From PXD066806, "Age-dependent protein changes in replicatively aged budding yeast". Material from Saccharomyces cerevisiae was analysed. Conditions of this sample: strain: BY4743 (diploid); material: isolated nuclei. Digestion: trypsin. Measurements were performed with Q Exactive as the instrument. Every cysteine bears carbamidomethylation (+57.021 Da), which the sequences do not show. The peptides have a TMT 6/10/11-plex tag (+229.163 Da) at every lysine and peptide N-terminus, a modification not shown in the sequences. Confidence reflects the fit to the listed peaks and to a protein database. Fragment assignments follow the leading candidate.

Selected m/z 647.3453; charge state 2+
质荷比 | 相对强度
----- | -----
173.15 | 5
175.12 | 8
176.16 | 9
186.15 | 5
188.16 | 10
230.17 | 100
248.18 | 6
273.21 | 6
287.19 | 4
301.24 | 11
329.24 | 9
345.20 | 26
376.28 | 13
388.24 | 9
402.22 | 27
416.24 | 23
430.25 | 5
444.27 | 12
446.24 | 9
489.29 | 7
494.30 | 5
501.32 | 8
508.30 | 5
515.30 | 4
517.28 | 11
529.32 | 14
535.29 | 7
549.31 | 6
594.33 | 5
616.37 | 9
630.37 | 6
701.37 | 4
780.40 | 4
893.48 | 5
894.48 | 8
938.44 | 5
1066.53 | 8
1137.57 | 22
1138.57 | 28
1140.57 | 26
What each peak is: {"y1": 376.28, "b1": 287.19, "b2": 402.22, "b3": 515.30, "b5": 701.37, "cleaved tag": 230.17}
Proposed peptide: GDLGEGCK
Confidence in the match: 75%
Next best: something unlisted (confidence 25%)